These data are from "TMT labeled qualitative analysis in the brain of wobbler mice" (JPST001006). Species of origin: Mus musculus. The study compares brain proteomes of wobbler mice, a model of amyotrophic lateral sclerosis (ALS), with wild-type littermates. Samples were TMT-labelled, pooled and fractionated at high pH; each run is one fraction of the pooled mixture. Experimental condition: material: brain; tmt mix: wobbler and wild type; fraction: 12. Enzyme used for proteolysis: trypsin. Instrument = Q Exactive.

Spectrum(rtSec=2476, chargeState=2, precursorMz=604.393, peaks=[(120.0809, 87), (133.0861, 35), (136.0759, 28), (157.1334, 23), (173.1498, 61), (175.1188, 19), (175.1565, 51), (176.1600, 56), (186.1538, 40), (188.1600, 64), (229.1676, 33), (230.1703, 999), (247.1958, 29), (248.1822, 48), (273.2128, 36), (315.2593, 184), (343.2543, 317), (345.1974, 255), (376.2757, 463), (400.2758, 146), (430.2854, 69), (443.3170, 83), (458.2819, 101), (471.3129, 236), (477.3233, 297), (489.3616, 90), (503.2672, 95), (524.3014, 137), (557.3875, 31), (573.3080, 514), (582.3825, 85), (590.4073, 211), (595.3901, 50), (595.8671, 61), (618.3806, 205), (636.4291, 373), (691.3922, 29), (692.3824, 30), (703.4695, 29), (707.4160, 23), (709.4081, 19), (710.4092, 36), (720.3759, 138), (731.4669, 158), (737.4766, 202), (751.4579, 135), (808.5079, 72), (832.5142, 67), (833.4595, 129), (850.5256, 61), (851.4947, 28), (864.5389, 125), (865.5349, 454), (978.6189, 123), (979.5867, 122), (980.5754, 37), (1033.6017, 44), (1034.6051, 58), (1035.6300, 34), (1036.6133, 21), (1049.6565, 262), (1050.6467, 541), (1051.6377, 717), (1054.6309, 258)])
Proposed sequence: (tmt)-LGAFITK(tmt)
Match confidence: 99%
PTMs: a TMT 6/10/11-plex tag on the N-terminus and a TMT 6/10/11-plex tag on K7; Molecular formula: C52[13C]8H100N10[15N]2O13; Bonds covered: 6 of 6; Source protein: Regulating synaptic membrane exocytosis protein 1 (Rims1, Q99NE5); Measured neutral mass: 1206.771 Da; Stretches of unproven order: none
Peak labels:
| m/z | ion |
|---|---|
| 376.2757 | y1 |
| 477.3233 | y2 |
| 590.4073 | y3 |
| 737.4766 | y4 |
| 808.5079 | y5 |
| 865.5349 | y6 |
| 343.2543 | b1 |
| 400.2758 | b2 |
| 471.3129 | b3 |
| 618.3806 | b4 |
| 731.4669 | b5 |
| 832.5142 | b6 |
| 315.2593 | a1 |
| 443.3170 | a3 |
| 703.4695 | a5 |
| 595.3901 | precursor-H2O²⁺ |
| 120.0809 | Imm-F |
| 230.1703 | whole tag |